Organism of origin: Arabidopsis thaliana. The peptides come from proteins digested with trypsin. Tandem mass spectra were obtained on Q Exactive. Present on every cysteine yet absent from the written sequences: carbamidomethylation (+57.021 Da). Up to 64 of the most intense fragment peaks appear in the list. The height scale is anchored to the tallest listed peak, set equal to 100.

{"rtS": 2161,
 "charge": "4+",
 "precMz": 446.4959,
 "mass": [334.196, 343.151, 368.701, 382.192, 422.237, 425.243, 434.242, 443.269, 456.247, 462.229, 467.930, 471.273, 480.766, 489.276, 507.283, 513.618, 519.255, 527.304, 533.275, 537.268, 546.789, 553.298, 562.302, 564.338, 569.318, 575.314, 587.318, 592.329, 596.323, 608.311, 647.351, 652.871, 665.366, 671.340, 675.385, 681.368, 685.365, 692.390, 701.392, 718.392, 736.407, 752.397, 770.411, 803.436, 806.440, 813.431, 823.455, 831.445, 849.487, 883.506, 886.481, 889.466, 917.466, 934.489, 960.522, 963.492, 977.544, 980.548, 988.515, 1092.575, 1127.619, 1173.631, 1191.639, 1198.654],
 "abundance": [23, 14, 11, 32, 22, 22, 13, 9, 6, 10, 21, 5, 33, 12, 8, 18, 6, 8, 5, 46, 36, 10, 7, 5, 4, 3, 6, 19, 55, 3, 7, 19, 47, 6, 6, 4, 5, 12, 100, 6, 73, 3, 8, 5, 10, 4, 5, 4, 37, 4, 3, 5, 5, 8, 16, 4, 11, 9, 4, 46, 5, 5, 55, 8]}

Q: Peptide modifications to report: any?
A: Modifications to report: none.

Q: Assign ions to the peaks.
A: 422.24: y4; 537.27: y5; 665.37: y6; 736.41: y7; 368.70: y7++; 849.49: y8; 425.24: y8++; 977.54: y9; 489.28: y9++; 1092.58: y10; 546.79: y10++; 1191.64: y11; 596.32: y11++; 652.87: y12++; 701.39: y13++; 467.93: y13+++; 513.62: y14+++; 382.19: b3; 592.33: b5; 934.49: b8; 681.37: b12++; 519.26: y5-H2O; 647.35: y6-H2O; 718.39: y7-H2O; 960.52: y9-NH3; 480.77: y9-NH3++; 1173.63: y11-H2O; 587.32: y11-H2O++; 692.39: y13-H2O++; 564.34: a5; 456.25: int IVDQ; 553.30: int PIVDQ

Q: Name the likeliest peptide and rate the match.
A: MIHPIVDQLAKDFAGK
Confidence: 99%

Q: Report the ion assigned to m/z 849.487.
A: The signal at m/z 849.487 is annotated y8: the last 8 residues (LAKDFAGK), charge 1+.